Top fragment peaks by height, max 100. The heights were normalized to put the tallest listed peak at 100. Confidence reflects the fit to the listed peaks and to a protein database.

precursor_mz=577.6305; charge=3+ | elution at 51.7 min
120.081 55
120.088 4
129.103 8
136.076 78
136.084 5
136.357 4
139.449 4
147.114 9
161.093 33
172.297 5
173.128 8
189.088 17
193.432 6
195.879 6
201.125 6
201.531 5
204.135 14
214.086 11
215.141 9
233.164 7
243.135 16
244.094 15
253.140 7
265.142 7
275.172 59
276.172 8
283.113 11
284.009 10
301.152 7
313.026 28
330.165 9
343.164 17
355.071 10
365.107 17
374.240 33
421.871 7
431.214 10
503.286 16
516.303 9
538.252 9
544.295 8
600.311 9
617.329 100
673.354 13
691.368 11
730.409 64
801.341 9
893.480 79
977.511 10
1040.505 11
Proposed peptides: {"TSLELFM[Oxidation]YLNEVAGK": "99%"}
PTMs: oxidation on M7
Molecular formula: C78H123N17O25S
Error: +5.8 ppm
Intensity explained: 76%
Backbone bonds with an ion: 12 of 14
From protein: Argininosuccinate synthase (ASS1, P00966)
Organism: Homo sapiens
Precursor neutral mass: 1729.870 Da
Order taken from the database: T1-S2, L3-E4
Fragment annotation:
120.08,immonium F
129.10,y1-H2O+
136.08,immonium Y
147.11,y1+
161.09,a2+
173.13,internal SL-CO
189.09,b2+
201.13,internal SL
204.14,y2+
243.14,y5-H2O++
244.09,internal NE
275.17,y3+
330.17,internal SLE
343.16,internal NEV
374.24,y4+
431.21,b4+
503.29,y5+
516.30,a5+
544.30,b5+
617.33,y6+
673.35,b6-H2O+
691.37,b6+
730.41,y7+
893.48,y8+
1040.51,y9+

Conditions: This one is from Homo sapiens. Acquired with HCD fragmentation.